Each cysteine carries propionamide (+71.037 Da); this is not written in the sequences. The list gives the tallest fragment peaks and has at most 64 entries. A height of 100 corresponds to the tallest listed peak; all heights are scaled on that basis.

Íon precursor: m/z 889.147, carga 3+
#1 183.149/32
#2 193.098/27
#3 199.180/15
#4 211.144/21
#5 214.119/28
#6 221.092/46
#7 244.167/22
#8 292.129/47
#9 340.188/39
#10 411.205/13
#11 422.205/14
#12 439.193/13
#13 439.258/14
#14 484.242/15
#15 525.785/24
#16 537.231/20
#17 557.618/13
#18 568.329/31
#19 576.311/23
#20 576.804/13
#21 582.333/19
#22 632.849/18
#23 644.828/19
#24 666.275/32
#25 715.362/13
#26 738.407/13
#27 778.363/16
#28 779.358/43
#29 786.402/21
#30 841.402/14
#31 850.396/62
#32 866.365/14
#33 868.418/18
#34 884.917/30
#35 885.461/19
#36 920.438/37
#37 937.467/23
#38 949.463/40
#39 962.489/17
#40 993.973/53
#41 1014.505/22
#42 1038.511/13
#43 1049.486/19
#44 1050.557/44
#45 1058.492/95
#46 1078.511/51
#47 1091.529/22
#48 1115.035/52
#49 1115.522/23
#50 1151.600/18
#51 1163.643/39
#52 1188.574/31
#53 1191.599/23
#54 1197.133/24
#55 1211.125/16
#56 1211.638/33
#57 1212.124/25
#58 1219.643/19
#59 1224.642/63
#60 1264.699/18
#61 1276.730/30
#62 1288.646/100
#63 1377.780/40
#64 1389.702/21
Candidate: VNVTHKEEIILTPIEVAIEDM(ox)QK
Chance of being right: 0.99
Formula: C117H197N29O39S; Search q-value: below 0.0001; Protein's organism: Homo sapiens; Neutral mass: 2664.419 Da; Order not shown by the fragments: V1-N2, V3-E8, M21-K23
Identified fragments: b2 214.119, int. PIE 340.188, y3 422.205, int. PIEV 439.258, b9++ 525.785, y4 537.231, b10++ 582.333, y11++ 644.828, y5 666.275, y6-CH4SO 715.362, y6 779.358, y7-CH4SO 786.402, y7 850.396, b8-NH3 920.438, b8 937.467, y8 949.463, y9-CH4SO 1014.505, b9 1050.557, y9 1078.511, b10 1163.643, y10 1191.599, y11-CH4SO 1224.642, b11 1276.730, y11 1288.646, b12 1377.780, y12 1389.702

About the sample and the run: Sampled organism(s): Homo sapiens. Proteolysis: trypsin. Tandem mass spectra were obtained on Q Exactive HF by means of HCD fragmentation.